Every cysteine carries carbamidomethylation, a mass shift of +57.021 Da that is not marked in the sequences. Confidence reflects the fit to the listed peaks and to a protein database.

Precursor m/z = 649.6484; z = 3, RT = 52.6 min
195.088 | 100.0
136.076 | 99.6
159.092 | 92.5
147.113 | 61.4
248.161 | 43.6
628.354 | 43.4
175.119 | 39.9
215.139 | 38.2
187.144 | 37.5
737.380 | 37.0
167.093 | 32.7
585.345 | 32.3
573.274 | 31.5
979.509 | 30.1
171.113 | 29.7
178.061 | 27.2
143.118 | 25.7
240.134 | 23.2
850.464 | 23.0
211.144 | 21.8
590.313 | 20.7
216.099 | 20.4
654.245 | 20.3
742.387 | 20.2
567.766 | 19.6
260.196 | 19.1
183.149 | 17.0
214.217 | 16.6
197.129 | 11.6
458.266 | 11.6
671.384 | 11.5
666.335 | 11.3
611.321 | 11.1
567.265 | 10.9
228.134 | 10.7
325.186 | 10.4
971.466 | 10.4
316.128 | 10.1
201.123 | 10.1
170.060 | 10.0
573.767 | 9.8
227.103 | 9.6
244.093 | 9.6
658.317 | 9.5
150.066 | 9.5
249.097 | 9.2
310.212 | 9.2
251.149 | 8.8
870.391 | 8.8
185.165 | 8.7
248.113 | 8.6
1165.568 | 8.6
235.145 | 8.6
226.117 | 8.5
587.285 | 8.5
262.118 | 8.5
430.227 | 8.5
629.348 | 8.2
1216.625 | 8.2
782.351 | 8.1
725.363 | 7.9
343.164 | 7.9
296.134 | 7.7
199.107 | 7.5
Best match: GHTNEDKWEIFNEVTK (very strong, 99%)
PTMs: none | Precursor error: +3.3 ppm | Intensity explained: 36% | Cleavages seen: 10 of 15 | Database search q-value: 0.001 | Precursor neutral mass: 1945.923 Da | Order not fixed by the main ion series: G1-H2, N4-D6, N12-V14
Matched peaks:
195.088 | 100.0 = b2
136.076 | 99.6 = ?
159.092 | 92.5 = imm. W
147.113 | 61.4 = y1
248.161 | 43.6 = y2
628.354 | 43.4 = ?
175.119 | 39.9 = ?
215.139 | 38.2 = ?
187.144 | 37.5 = ?
737.380 | 37.0 = y6
167.093 | 32.7 = a2
585.345 | 32.3 = ?
573.274 | 31.5 = ?
979.509 | 30.1 = y8
171.113 | 29.7 = ?
178.061 | 27.2 = ?
143.118 | 25.7 = ?
240.134 | 23.2 = ?
850.464 | 23.0 = y7
211.144 | 21.8 = ?
590.313 | 20.7 = y5
216.099 | 20.4 = ?
654.245 | 20.3 = b6
742.387 | 20.2 = ?
567.766 | 19.6 = ?
260.196 | 19.1 = ?
183.149 | 17.0 = ?
214.217 | 16.6 = ?
197.129 | 11.6 = ?
458.266 | 11.6 = y4-H2O
671.384 | 11.5 = ?
666.335 | 11.3 = ?
611.321 | 11.1 = ?
567.265 | 10.9 = ?
228.134 | 10.7 = ?
325.186 | 10.4 = ?
971.466 | 10.4 = ?
316.128 | 10.1 = ?
201.123 | 10.1 = ?
170.060 | 10.0 = ?
573.767 | 9.8 = ?
227.103 | 9.6 = ?
244.093 | 9.6 = ?
658.317 | 9.5 = ?
150.066 | 9.5 = ?
249.097 | 9.2 = ?
310.212 | 9.2 = ?
251.149 | 8.8 = ?
870.391 | 8.8 = ?
185.165 | 8.7 = ?
248.113 | 8.6 = ?
1165.568 | 8.6 = ?
235.145 | 8.6 = ?
226.117 | 8.5 = ?
587.285 | 8.5 = ?
262.118 | 8.5 = ?
430.227 | 8.5 = ?
629.348 | 8.2 = ?
1216.625 | 8.2 = ?
782.351 | 8.1 = b7
725.363 | 7.9 = ?
343.164 | 7.9 = ?
296.134 | 7.7 = b3
199.107 | 7.5 = ?

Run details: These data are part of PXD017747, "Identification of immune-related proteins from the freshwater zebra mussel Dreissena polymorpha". Source species: Dreissena polymorpha. The enzyme used for digestion was trypsin. Mass spectrometer used: Q Exactive HF.